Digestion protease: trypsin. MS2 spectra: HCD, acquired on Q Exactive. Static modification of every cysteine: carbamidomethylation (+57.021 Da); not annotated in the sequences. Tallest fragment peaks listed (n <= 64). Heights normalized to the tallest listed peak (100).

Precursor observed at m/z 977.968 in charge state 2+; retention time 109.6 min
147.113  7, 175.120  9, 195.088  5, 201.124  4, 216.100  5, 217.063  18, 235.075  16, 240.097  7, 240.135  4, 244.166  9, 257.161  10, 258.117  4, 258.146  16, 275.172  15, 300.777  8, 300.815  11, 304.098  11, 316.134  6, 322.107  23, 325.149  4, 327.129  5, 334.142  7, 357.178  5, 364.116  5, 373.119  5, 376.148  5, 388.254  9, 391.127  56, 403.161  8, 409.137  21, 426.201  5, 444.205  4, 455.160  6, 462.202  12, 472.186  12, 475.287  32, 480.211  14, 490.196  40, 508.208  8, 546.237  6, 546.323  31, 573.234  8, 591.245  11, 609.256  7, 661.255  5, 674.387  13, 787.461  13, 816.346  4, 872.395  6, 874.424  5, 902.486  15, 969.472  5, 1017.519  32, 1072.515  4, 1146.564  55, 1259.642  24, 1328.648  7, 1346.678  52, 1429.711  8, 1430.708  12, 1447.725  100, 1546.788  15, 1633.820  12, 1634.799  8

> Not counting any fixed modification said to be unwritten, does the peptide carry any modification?
Yes. Reportable: oxidation on M3.

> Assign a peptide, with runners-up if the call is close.
SSM(ox)SVTSLEDDLQASIQK, firm

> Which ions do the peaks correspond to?
- 147.113: y1
- 201.124: internal VT
- 217.063: internal SM(ox)-H2O
- 235.075: internal SM(ox)
- 257.161: y2-H2O
- 258.146: y2-NH3
- 275.172: y2
- 304.098: b3-H2O
- 316.134: internal M(ox)SV-H2O
- 322.107: b3
- 334.142: internal M(ox)SV
- 357.178: internal DLQ
- 388.254: y3
- 391.127: b4-H2O
- 409.137: b4
- 444.205: b5-CH4SO
- 475.287: y4
- 480.211: a5
- 490.196: b5-H2O
- 508.208: b5
- 546.323: y5
- 591.245: b6-H2O
- 609.256: b6
- 674.387: y6
- 787.461: y7
- 902.486: y8
- 1017.519: y9
- 1146.564: y10
- 1259.642: y11
- 1328.648: y12-H2O
- 1346.678: y12
- 1429.711: y13-H2O
- 1430.708: y13-NH3
- 1447.725: y13
- 1546.788: y14
- 1633.820: y15

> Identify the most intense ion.
Ion y13 is the peak at m/z 1447.725: the last 13 residues (TSLEDDLQASIQK), charge 1+.